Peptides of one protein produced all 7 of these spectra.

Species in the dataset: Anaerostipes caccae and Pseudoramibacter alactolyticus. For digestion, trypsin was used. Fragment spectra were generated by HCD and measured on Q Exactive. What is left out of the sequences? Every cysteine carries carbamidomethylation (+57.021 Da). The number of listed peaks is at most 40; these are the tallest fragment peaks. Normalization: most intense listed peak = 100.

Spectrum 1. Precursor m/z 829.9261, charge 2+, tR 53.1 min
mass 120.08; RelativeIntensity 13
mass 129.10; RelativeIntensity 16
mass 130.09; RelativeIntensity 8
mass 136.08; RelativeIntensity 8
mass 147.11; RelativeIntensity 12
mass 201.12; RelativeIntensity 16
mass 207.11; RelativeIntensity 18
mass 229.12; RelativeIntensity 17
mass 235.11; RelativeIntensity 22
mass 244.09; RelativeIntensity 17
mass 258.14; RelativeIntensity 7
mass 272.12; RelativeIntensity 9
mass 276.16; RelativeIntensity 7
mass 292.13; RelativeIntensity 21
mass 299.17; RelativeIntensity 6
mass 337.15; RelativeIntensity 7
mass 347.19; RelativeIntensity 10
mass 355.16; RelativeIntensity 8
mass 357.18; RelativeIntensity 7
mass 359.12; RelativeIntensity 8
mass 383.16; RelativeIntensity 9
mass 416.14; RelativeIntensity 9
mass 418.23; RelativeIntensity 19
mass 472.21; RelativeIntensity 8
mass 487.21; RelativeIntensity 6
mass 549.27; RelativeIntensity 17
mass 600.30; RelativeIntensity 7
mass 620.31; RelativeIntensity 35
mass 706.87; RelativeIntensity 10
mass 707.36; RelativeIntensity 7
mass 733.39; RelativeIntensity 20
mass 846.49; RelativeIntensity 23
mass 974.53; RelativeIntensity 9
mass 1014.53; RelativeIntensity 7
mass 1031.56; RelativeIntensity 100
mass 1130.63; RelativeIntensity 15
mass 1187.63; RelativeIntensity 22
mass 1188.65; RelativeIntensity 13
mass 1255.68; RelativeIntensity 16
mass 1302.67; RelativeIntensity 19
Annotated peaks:
  147.11 y1
  276.16 y2
  347.19 y3
  418.23 y4
  549.27 y5
  620.31 y6
  733.39 y7
  846.49 y8
  974.53 y9
  1031.56 y10
  1130.63 y11
  1187.63 y12
  1302.67 y13
  229.12 b2
  357.18 b3
  472.21 b4
  129.10 y1-H2O
  130.09 y1-NH3
  258.14 y2-H2O
  1014.53 y10-NH3
  706.87 y14-H2O²⁺
  707.36 y14-NH3²⁺
  201.12 a2
  244.09 int. DQ
  272.12 int. DGV
  299.17 int. GQL
  359.12 int. DQD
  416.14 int. DQDG
Call: LDQDGVGQLIAMAAEK
Conf.: high, 99%
Other possibilities: none

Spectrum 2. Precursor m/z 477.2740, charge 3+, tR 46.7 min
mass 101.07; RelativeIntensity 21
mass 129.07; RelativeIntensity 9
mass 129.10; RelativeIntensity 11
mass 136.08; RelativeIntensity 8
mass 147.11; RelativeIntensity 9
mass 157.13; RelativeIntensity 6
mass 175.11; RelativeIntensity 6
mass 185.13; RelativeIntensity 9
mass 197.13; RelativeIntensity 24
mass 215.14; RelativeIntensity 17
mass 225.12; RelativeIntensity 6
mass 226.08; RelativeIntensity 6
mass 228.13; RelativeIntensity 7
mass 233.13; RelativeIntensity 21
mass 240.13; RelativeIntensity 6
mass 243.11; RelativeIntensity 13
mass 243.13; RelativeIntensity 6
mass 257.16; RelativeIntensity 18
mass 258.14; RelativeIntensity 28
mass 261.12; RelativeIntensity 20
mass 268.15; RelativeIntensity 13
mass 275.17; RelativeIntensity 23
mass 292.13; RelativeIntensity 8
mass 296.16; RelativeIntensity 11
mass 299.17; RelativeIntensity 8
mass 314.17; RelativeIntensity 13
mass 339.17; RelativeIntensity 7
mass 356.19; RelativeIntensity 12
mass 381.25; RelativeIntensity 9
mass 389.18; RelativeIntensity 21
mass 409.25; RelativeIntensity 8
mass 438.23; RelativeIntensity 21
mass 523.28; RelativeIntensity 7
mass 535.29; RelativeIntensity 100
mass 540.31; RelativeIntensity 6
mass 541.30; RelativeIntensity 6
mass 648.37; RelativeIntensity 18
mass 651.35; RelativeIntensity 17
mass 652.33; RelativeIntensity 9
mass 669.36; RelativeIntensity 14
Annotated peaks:
  147.11 y1
  275.17 y2
  438.23 y3
  535.29 y4
  268.15 y4²⁺
  648.37 y5
  243.13 b2
  314.17 b3
  541.30 b5
  669.36 b6
  129.10 y1-H2O
  257.16 y2-H2O
  258.14 y2-NH3
  225.12 b2-H2O
  296.16 b3-H2O
  409.25 b4-H2O
  523.28 b5-H2O
  651.35 b6-H2O
  652.33 b6-NH3
  215.14 a2
  157.13 int. IA-CO
  185.13 int. IA
  228.13 int. LN
  233.13 int. PY-CO
  243.11 int. NQ
  261.12 int. PY
  292.13 int. YQ
  299.17 int. ALN
  356.19 int. LNQ
  389.18 int. PYQ
  101.07 immonium Q
  136.08 immonium Y
Call: EIALNQLIPYQK
Conf.: high, 99%
Other possibilities: none

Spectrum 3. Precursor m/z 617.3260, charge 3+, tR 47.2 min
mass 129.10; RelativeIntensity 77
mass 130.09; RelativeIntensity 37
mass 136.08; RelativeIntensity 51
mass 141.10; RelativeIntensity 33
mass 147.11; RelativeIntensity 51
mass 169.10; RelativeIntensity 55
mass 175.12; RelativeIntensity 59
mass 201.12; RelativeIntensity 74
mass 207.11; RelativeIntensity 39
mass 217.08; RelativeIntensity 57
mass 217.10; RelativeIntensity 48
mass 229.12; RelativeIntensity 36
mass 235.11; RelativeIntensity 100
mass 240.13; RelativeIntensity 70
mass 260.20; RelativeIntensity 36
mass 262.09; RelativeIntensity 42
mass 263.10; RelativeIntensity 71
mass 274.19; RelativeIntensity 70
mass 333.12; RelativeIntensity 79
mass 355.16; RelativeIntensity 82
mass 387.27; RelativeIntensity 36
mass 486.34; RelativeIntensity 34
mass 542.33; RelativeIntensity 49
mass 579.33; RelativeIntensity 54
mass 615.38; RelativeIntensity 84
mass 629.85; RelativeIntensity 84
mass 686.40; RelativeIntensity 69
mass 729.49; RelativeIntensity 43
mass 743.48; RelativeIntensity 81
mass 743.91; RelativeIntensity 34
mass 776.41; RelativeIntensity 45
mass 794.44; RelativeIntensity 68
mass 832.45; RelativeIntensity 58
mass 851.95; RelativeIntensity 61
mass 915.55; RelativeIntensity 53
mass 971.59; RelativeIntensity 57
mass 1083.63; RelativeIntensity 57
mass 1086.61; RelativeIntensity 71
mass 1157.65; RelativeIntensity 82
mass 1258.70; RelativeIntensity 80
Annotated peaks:
  175.12 y1
  274.19 y2
  387.27 y3
  486.34 y4
  615.38 y5
  743.48 y6
  971.59 y8
  1086.61 y9
  1157.65 y10
  579.33 y10²⁺
  1258.70 y11
  629.85 y11²⁺
  686.40 y12²⁺
  743.91 y13²⁺
  794.44 y14²⁺
  851.95 y15²⁺
  263.10 b2
  235.11 a2
  201.12 int. DL-CO
  217.08 int. DT
  229.12 int. DL
Call: FDTDLTADDLKEVIVR
Conf.: high, 99%
Other possibilities: none

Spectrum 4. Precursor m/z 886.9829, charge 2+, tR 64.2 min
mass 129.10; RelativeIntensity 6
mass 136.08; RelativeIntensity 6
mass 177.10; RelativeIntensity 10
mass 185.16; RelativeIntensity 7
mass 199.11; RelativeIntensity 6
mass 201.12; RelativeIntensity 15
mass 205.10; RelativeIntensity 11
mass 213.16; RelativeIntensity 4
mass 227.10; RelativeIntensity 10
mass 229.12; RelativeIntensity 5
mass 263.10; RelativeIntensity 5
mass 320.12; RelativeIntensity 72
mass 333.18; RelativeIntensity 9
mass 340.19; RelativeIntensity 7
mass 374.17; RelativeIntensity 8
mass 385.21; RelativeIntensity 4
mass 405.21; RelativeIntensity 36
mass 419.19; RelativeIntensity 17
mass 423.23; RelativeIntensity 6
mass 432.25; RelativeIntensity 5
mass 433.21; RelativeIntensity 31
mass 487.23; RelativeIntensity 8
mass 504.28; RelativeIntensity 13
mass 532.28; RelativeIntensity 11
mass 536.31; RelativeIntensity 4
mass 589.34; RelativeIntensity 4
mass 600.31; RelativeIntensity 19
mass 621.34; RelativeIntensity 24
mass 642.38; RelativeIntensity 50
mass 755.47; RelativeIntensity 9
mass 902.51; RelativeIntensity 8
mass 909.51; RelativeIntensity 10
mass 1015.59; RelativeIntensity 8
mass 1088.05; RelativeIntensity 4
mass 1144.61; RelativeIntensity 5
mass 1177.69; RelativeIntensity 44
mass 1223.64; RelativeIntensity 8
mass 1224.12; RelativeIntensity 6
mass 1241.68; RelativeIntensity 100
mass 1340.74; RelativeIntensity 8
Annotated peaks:
  333.18 y3
  432.25 y4
  642.38 y6
  755.47 y7
  902.51 y8
  1015.59 y9
  1144.61 y10
  1241.68 y11
  621.34 y11²⁺
  1340.74 y12
  205.10 b2
  320.12 b3
  433.21 b4
  532.28 b5
  129.10 y1-H2O
  1177.69 y11-CH4SO
  589.34 y11-CH4SO²⁺
  177.10 a2
  405.21 a4
  504.28 a5
  185.16 int. IV-CO
  199.11 int. PE-CO
  201.12 int. DI-CO
  213.16 int. IV
  227.10 int. PE
  229.12 int. DI
  263.10 int. FD
  340.19 int. PEI
  600.31 int. PEIM[Oxidation]I
Call: GFDIVPEIM[Oxidation]IPLVGEK
Conf.: high, 99%
Other possibilities: none

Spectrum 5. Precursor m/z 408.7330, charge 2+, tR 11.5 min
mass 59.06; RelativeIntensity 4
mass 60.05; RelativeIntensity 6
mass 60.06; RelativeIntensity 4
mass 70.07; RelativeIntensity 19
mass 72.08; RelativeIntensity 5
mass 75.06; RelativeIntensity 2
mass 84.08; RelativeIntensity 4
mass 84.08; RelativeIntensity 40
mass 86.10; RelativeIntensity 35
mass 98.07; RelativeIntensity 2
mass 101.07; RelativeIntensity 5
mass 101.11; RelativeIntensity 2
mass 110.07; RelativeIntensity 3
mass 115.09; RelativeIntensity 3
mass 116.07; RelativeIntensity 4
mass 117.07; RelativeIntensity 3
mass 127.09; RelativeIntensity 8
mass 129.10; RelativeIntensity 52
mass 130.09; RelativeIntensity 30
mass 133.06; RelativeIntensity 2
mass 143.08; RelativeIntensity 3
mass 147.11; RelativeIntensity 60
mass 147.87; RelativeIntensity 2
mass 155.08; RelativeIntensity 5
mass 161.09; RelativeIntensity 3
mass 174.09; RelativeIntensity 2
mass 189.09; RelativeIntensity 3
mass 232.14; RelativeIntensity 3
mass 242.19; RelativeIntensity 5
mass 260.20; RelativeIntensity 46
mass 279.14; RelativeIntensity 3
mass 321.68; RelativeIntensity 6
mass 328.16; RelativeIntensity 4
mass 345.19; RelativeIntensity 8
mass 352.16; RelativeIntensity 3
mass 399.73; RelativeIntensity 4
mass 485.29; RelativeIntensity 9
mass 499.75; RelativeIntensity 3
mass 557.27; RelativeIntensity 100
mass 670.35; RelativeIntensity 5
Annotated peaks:
  147.11 y1
  260.20 y2
  189.09 b2
  345.19 b3
  557.27 b5
  279.14 b5²⁺
  670.35 b6
  129.10 y1-H2O
  130.09 y1-NH3
  242.19 y2-H2O
  328.16 b3-NH3
  60.05 a1
  161.09 a2
  399.73 precursor-H2O²⁺
  70.07 immonium P
  84.08 immonium K-NH3
  86.10 immonium L/I
  101.11 immonium K
Call: STRPDIK
Conf.: fairly high, 90%
Other possibilities: none

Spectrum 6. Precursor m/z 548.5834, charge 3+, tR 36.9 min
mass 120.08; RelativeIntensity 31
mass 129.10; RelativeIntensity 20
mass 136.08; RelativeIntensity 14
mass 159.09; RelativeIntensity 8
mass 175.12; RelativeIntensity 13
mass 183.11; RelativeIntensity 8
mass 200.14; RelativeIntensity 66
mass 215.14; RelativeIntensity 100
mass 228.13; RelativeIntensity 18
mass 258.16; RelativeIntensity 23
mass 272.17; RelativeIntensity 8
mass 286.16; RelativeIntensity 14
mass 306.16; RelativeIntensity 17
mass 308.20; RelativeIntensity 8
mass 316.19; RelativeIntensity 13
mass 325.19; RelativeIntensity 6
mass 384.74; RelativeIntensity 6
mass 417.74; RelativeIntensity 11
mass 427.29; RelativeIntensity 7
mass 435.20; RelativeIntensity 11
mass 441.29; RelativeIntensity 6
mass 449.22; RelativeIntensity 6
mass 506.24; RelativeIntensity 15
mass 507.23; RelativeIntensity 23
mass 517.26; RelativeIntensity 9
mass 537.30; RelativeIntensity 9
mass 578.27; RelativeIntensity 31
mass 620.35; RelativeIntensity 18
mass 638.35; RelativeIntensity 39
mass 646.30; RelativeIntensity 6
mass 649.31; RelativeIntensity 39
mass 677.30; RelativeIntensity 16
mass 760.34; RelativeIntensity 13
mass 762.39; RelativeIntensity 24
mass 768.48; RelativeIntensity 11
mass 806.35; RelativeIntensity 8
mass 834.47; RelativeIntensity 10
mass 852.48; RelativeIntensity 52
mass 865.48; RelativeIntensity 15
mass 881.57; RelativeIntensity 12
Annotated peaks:
  175.12 y1
  306.16 y2
  435.20 y3
  506.24 y4
  677.30 y6
  806.35 y7
  286.16 b2
  449.22 b3
  258.16 a2
  120.08 immonium F
  136.08 immonium Y
  159.09 immonium W
Call: WVYQFNEGNAEMR
Conf.: high, 99%
Other possibilities: none

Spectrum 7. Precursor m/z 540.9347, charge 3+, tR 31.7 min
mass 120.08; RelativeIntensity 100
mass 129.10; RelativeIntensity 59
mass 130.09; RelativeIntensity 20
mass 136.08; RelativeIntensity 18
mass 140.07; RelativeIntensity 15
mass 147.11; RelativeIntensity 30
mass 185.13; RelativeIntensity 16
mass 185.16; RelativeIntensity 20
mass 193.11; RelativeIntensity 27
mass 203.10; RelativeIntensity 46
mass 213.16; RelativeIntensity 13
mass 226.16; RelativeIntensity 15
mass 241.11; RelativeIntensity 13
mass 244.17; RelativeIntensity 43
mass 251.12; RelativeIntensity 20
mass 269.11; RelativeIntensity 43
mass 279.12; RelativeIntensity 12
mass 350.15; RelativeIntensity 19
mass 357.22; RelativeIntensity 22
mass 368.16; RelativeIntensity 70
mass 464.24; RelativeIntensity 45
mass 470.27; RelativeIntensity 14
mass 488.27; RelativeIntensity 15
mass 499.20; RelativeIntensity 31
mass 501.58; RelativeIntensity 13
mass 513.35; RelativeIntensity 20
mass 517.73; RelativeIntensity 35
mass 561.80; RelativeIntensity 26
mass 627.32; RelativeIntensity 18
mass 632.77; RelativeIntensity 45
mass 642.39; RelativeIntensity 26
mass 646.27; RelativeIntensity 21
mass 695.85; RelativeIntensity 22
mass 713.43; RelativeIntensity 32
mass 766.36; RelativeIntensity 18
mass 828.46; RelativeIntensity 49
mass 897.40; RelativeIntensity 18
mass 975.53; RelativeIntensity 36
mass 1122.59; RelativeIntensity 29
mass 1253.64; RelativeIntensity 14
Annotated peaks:
  147.11 y1
  244.17 y2
  513.35 y4
  642.39 y5
  713.43 y6
  357.22 y6²⁺
  828.46 y7
  975.53 y8
  488.27 y8²⁺
  1122.59 y9
  561.80 y9²⁺
  1253.64 y10
  627.32 y10²⁺
  695.85 y11²⁺
  464.24 y11³⁺
  368.16 b3
  499.20 b4
  646.27 b5
  632.77 b10²⁺
  129.10 y1-H2O
  130.09 y1-NH3
  226.16 y2-H2O
  350.15 b3-H2O
  203.10 a2
  241.11 int. HM-CO
  251.12 int. MF-CO
  269.11 int. HM
  279.12 int. MF
  470.27 int. AERI
  120.08 immonium F
Call: TEHMFFDAERIPK
Conf.: high, 99%
Other possibilities: none

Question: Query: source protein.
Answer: Pyruvate, phosphate dikinase (ppdK, B0MAG9, Anaerostipes caccae).

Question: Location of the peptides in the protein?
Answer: WVYQFNEGNAEMR (5-17), FDTDLTADDLKEVIVR (168-183), TEHMFFDAERIPK (562-574), EIALNQLIPYQK (588-599), GFDIVPEIMIPLVGEK (696-711), LDQDGVGQLIAMAAEK (803-818), STRPDIK (821-827).

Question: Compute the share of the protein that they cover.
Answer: The peptides cover 93 of the 874 residues, i.e. 11%.